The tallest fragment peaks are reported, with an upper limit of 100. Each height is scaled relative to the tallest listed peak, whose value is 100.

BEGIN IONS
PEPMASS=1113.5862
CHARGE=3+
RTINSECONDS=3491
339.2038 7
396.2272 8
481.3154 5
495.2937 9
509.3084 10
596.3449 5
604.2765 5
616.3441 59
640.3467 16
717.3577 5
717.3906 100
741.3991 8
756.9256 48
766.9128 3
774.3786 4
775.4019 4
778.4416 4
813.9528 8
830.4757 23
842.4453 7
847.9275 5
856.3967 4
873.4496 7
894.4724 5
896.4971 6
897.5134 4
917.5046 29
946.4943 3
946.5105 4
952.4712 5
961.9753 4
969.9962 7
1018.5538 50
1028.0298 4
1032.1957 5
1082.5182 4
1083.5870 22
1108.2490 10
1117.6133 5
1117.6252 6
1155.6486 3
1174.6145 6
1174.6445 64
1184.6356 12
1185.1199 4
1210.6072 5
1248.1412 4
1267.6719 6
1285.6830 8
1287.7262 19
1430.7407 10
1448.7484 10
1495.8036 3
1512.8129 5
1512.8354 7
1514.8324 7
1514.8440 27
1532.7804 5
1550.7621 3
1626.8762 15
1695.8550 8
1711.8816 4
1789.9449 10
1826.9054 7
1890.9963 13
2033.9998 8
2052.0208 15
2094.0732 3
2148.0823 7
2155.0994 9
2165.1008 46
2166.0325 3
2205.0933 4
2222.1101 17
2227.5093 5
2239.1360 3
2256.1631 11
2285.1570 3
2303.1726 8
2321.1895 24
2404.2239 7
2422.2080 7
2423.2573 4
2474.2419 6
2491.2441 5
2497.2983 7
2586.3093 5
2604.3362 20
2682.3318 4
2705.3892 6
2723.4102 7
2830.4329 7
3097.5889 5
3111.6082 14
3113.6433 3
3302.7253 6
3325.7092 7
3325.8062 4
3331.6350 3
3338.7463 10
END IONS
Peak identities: 616.34 is y6, 717.39 is y7 +T, 830.48 is y8 +I, 917.50 is y9 +S, 1018.55 is y10 +T, 1117.63 is y11 +V, 1174.64 is y12 +G, 1287.73 is y13 +I, 1512.84 is y15 +PQ, 756.93 is y15^2, 1626.88 is y16 +N, 813.95 is y16^2, 1789.94 is y17 +Y, 1891.00 is y18 +T, 2155.10 is y20 +TY, 2256.16 is y21 +T, 1185.12 is y22^2 +I, 2497.30 is y23 +Q, 2830.43 is y26 +MTT, 3111.61 is y29 +PAL, 396.23 is b4, 509.31 is b5 +L, 640.35 is b6 +M, 741.40 is b7 +T, 842.45 is b8 +T, 1083.59 is b10 +QI, 1184.64 is b11 +T, 1285.68 is b12 +T, 1448.75 is b13 +Y, 1826.91 is b16 +TYN, 2052.02 is b18 +PQ, 2165.10 is b19 +I, 2222.11 is b20 +G, 2321.19 is b21 +V, 2422.21 is b22 +T, 2723.41 is b25 +SIT, 1495.80 is y15-NH3, 2239.14 is y21-NH3, 1267.67 is b12-H2O, 1430.74 is b13-H2O, 1532.78 is b14-NH3, 2034.00 is b18-H2O, 2148.08 is b19-NH3, 2205.09 is b20-NH3, 2303.17 is b21-H2O, 2404.22 is b22-H2O, 2491.24 is b23-H2O, 2604.34 is b24-H2O, 2705.39 is b25-H2O, 481.32 is a5, 3338.75 is precursor, 339.20 is internal PQI, 495.29 is internal PQIGV, 596.34 is internal PQIGVT
Rank 1: NLPALMTTQITTYTYNPQIGVTSITPTSGVR
Assignment confidence: 0.99
Chemical formula: C147H240N38O48S; Error: +4.2 ppm; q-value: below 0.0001; From protein: RHS repeat protein (D1632_15390, A0A3M7L862); Protein positions: 953-983; Residues the ladder does not order: N1-L2, P3-A4, P17-Q18, P26-R31

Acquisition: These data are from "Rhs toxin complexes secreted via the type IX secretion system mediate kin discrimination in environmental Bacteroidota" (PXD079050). The origin of the sample is Chryseobacterium nematophagum. Sample conditions: material: culture supernatant (secreted proteins); genotype: wild type; time: overnight culture; extract: TCA precipitation. Protease: trypsin. Acquired on timsTOF HT.